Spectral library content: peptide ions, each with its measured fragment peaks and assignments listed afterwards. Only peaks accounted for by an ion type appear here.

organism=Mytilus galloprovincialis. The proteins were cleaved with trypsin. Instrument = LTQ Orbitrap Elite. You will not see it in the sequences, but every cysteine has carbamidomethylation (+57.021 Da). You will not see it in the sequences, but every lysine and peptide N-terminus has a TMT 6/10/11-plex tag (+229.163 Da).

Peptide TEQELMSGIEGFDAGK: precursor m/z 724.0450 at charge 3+
120.08:289 <imm(F)>
230.17:369 <whole tag>
235.11:52 <int. FD-CO>
263.10:52 <int. FD>
331.22:45 <b1>
376.28:181 <y1>
433.30:376 <y2>
460.26:94 <b2>
504.34:437 <y3>
588.32:205 <b3>
619.36:293 <y4>
689.37:130 <a4>
699.36:67 <b4-H2O>
717.37:999 <b4>
766.43:100 <y5>
823.46:212 <y6>
830.45:592 <b5>
933.50:59 <a6>
952.49:79 <y7>
961.49:228 <b6>
1048.52:149 <b7>
1087.53:91 <b8-H2O>
1105.55:416 <b8>
P(correct): 99%

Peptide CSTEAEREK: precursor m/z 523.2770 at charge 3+
102.05:282 <imm(E)>
112.09:61 <imm(R-NH3)>
230.17:999 <whole tag>
322.70:62 <y3-NH3 2+>
362.21:120 <a1>
376.28:314 <y1>
390.20:180 <b1>
459.22:56 <b2-H2O>
477.23:164 <b2>
487.31:102 <y2-H2O>
505.32:324 <y2>
550.28:111 <a3>
560.27:93 <b3-H2O>
578.28:278 <b3>
589.81:103 <y8 2+>
644.39:173 <y3-NH3>
679.33:148 <a4>
707.32:457 <b4>
750.36:60 <a5>
773.43:115 <y4-NH3>
778.36:215 <b5>
844.47:98 <y5-NH3>
861.50:184 <y5>
907.40:91 <b6>
973.51:77 <y6-NH3>
P(correct): 99%

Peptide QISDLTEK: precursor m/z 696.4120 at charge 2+
230.17:999 <whole tag>
316.15:49 <int. ISD>
330.23:308 <a1>
358.23:625 <b1>
376.28:263 <y1>
443.32:71 <a2>
471.31:171 <b2>
505.32:100 <y2>
530.35:23 <a3>
540.33:15 <b3-H2O>
558.35:74 <b3>
606.37:167 <y3>
656.35:26 <b4-NH3>
673.37:510 <b4>
719.45:210 <y4>
758.46:17 <a5>
786.46:113 <b5>
834.48:45 <y5>
859.50:15 <a6>
869.49:27 <b6-H2O>
887.51:65 <b6>
921.51:197 <y6>
998.53:14 <b7-H2O>
1016.55:74 <b7>
1034.60:95 <y7>
1391.81:91 <parent>
P(correct): 99%

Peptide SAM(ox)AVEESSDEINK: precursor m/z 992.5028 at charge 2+
230.17:999 <whole tag>
289.21:292 <a1>
317.20:250 <b1>
360.24:145 <a2>
376.28:280 <y1>
388.24:268 <b2>
471.28:159 <b3-CH4SO>
473.29:34 <y2-NH3>
490.32:278 <y2>
535.28:74 <b3>
542.31:334 <b4-CH4SO>
578.32:29 <a4>
603.40:146 <y3>
606.31:40 <b4>
641.38:157 <b5-CH4SO>
705.38:37 <b5>
714.43:31 <y4-H2O>
732.44:189 <y4>
770.42:175 <b6-CH4SO>
847.47:55 <y5>
899.46:151 <b7-CH4SO>
934.50:82 <y6>
986.49:33 <b8-CH4SO>
1021.53:90 <y7>
1150.57:78 <y8>
1188.56:184 <b10-CH4SO>
1279.62:116 <y9>
1378.67:52 <y10>
P(correct): 99%

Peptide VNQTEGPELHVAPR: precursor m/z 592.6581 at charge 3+
101.07:64 <imm(Q)>
102.05:173 <imm(E)>
110.07:724 <imm(H)>
155.08:125 <int. GP>
158.09:62 <y1-NH3>
175.12:372 <y1>
199.11:183 <int. PE-CO>
209.14:278 <int. HV-CO>
227.10:202 <int. PE>
230.17:555 <whole tag>
237.13:199 <int. HV>
251.15:134 <int. LH>
255.15:463 <y2-NH3>
272.17:303 <y2>
284.12:152 <int. EGP>
290.17:122 <y5 2+>
301.24:255 <a1>
308.17:92 <int. HVA>
326.18:151 <y3-NH3>
329.24:440 <b1>
343.21:601 <y3>
350.22:62 <int. LHV>
380.19:63 <int. ELH>
415.29:74 <a2>
442.28:999 <y4>
477.25:59 <int. PELH>
543.34:210 <a3>
562.31:102 <y5-NH3>
571.34:691 <b3>
579.34:826 <y5>
644.39:142 <a4>
654.38:121 <b4-H2O>
672.39:425 <b4>
692.42:336 <y6>
773.43:192 <a5>
784.41:52 <b5-NH3>
801.43:341 <b5>
803.45:70 <y7-H2O>
821.46:263 <y7>
841.43:64 <b6-NH3>
858.45:592 <b6>
918.51:187 <y8>
975.53:375 <y9>
1056.55:222 <a8>
1084.55:305 <b8>
1104.58:172 <y10>
P(correct): 99%